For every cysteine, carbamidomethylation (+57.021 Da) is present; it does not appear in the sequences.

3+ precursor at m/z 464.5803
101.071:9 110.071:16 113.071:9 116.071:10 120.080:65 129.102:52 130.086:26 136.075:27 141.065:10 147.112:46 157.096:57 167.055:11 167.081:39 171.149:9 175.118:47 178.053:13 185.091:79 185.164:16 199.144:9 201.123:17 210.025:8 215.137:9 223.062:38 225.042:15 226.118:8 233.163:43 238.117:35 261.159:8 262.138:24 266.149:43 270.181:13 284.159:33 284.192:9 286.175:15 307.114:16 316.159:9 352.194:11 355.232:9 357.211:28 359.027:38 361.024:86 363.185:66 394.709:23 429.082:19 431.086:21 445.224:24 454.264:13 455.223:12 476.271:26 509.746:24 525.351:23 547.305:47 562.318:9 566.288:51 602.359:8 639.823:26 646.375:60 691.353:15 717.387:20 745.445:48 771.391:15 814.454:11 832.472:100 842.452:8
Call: LFLEGERAETAR
Match confidence: very strong, 99%
Modified residues: none | Chemical formula: C60H98N18O20 | Matched intensity: 17% | Protein: AmmeMemoRadiSam system protein B (NITMOv2_3296, A0A0K2GFQ7) | Organism: Nitrospira moscoviensis
Labelled peaks:
101.071 9 unassigned
110.071 16 unassigned
113.071 9 unassigned
116.071 10 unassigned
120.080 65 imm(F)
129.102 52 unassigned
130.086 26 unassigned
136.075 27 unassigned
141.065 10 unassigned
147.112 46 unassigned
157.096 57 unassigned
167.055 11 unassigned
167.081 39 unassigned
171.149 9 unassigned
175.118 47 y(1)
178.053 13 unassigned
185.091 79 unassigned
185.164 16 unassigned
199.144 9 unassigned
201.123 17 unassigned
210.025 8 unassigned
215.137 9 unassigned
223.062 38 unassigned
225.042 15 unassigned
226.118 8 unassigned
233.163 43 a(2)
238.117 35 unassigned
261.159 8 b(2)
262.138 24 unassigned
266.149 43 unassigned
270.181 13 unassigned
284.159 33 unassigned
284.192 9 unassigned
286.175 15 unassigned
307.114 16 unassigned
316.159 9 unassigned
352.194 11 y(6) 2+
355.232 9 unassigned
357.211 28 unassigned
359.027 38 unassigned
361.024 86 unassigned
363.185 66 unassigned
394.709 23 unassigned
429.082 19 unassigned
431.086 21 unassigned
445.224 24 y(8) 2+
454.264 13 unassigned
455.223 12 unassigned
476.271 26 unassigned
509.746 24 y(9) 2+
525.351 23 unassigned
547.305 47 unassigned
562.318 9 unassigned
566.288 51 y(10) 2+
602.359 8 unassigned
639.823 26 y(11) 2+
646.375 60 unassigned
691.353 15 unassigned
717.387 20 unassigned
745.445 48 unassigned
771.391 15 unassigned
814.454 11 unassigned
832.472 100 unassigned
842.452 8 unassigned

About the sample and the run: The sample was sourced from Nitrospira moscoviensis. Sample conditions: run type: fraction series; strain: M-1; genome: NZ_CP011801.1; material: cells; medium: NOB mineral salts medium with nitrite; setting: membrane bioreactor, steady state; extract: soluble protein fraction, high pH reversed-phase fractionated; fraction: high pH fraction 3. Cleavage enzyme: trypsin. The instrument used was Q Exactive.